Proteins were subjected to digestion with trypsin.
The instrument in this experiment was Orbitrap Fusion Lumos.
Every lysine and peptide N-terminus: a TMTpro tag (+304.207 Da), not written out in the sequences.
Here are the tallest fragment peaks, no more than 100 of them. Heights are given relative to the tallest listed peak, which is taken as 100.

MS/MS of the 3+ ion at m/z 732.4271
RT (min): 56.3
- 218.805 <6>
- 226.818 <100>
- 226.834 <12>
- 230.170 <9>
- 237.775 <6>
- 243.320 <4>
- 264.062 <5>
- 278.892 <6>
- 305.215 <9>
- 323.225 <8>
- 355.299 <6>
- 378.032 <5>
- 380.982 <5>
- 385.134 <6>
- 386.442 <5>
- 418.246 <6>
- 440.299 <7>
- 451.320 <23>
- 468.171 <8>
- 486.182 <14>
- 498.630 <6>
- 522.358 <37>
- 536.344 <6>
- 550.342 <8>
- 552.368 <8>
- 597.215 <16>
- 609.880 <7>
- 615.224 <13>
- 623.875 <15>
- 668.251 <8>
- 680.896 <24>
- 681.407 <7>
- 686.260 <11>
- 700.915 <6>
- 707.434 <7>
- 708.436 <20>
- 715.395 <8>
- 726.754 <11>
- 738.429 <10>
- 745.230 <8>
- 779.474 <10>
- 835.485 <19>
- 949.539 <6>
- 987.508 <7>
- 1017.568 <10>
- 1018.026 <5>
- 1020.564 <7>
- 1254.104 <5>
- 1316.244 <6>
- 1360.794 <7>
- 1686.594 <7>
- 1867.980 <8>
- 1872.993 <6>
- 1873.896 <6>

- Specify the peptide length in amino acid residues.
  It contains 12 residues.

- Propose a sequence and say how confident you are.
  #1 KAAGYFNPGETK (0.99)

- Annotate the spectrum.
  305.215 [tag ion], 418.246 [y5^2+], 440.299 [b3^2+], 451.320 [y1], 550.342 [b5^2+], 552.368 [y2], 623.875 [b6^2+], 680.896 [b7^2+], 681.407 [y3], 726.754 [precursor-NH3^3+], 738.429 [y4], 835.485 [y5], 1360.794 [b7]